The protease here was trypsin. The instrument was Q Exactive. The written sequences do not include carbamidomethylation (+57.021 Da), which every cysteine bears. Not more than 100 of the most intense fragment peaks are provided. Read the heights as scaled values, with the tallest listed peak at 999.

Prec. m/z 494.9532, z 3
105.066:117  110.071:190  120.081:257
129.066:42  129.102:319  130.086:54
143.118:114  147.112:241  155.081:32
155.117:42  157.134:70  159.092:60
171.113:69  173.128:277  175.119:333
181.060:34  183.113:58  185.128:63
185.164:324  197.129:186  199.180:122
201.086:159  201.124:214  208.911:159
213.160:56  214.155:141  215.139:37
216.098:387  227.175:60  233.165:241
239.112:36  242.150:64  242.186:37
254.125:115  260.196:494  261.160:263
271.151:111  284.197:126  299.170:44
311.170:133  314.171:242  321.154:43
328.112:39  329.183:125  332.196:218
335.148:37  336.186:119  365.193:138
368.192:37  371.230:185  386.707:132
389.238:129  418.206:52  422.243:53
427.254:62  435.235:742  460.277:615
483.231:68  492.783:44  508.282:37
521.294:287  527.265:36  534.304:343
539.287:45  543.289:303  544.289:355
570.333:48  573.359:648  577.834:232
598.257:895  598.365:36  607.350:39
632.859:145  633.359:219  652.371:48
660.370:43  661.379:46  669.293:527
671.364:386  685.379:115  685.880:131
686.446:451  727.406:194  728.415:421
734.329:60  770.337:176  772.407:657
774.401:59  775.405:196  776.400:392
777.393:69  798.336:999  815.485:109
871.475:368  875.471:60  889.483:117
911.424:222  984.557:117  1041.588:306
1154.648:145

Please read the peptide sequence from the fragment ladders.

The neutral mass is 1481.838 Da for the 3+ precursor at m/z 494.9532.

From a start of water plus a proton (19.018), the y ions read from the C-terminal end:
y1 175.119: +156.101 = R
y3 435.235: +260.116 = a gap (could be L/I + M(+15.99), or P + Y, in either order)
y4 534.304: +99.069 = V
y5 671.364: +137.060 = H
y6 772.407: +101.043 = T
y7 871.475: +99.068 = V
y8 984.557: +113.082 = L/I
y9 1041.588: +57.031 = G
Step from the last y ion to MH+: 441.26 = residues not identified by this step

The b series is read from the N-terminus and starts from a proton (1.007):
b2 201.124: +200.117 = a gap (could be L/I + S, or T + V, in either order)
b3 329.183: +128.059 = Q

Given the precursor mass, the b ion at 329.183 and the y ion at 1041.588 break bonds that are 113.08 apart: L/I

Result: <200.117>QLGLVTHV<260.116>R, incomplete where a mass is shown. Each L may be isoleucine.

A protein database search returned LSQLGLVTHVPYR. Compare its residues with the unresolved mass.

200.117: LS, 200.116 by calculation
260.116: PY, 260.116 by calculation
Total: 1481.835 Da calculated, 1481.838 Da from the precursor.

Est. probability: 0.99
Annotation:
110.071,immonium H
173.128,a2
175.119,y1
183.113,b2-18
201.124,b2
284.197,internal LGL
299.170,internal QLG
311.170,b3-18
321.154,y2-17
329.183,b3
336.186,y5(2+)
371.230,internal GLVT
386.707,y6(2+)
418.206,y3-17
435.235,y3
492.783,y8(2+)
521.294,y9(2+)
534.304,y4
577.834,y10(2+)
632.859,y11-18(2+)
633.359,y11-17(2+)
671.364,y5
685.379,y12(2+)
685.880,y12(2+) 13C
772.407,y6
871.475,y7
984.557,y8
1041.588,y9
1154.648,y10
Looks chimeric with: NRPDDAELLAELK [z=3] - y1 147.112, y2 260.196, b2 271.151, y3 389.238, y4 460.277, b4 483.231, y5 573.359, b5 598.257, b6 669.293, y6 686.446, b7 798.336, y7 815.485, b8 911.424